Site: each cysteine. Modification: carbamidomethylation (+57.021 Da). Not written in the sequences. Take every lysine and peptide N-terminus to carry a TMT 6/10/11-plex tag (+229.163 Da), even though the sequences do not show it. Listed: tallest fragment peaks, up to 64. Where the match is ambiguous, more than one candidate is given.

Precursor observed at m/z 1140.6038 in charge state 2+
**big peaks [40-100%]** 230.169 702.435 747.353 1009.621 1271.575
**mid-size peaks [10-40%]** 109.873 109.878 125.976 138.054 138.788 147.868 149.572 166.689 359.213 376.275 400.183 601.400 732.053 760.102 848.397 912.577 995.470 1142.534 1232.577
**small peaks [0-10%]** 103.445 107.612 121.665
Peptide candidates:
1. ECLDTFFEPPLPTQK 99%
Mods: only the fixed ones
Precursor mass error: +0.7 ppm
Explained intensity: 70%
Cleavages seen: 9 of 14
Species: Felis catus
Neutral mass: 2279.193 Da
Order taken from the database: C2-D4, P10-L11, P12-Q14
Peaks accounted for: 230.169 = tag ion, 359.213 = b1, 376.275 = y1, 702.435 = y4, 747.353 = b4, 848.397 = b5, 912.577 = y6, 995.470 = b6, 1009.621 = y7, 1142.534 = b7, 1271.575 = b8

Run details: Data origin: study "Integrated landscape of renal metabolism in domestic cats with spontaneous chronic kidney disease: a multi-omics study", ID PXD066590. Sample: Felis catus. Conditions of this sample: material: kidney cortex. Protease: trypsin. The mass spectrometer used for acquisition was Orbitrap Fusion Lumos.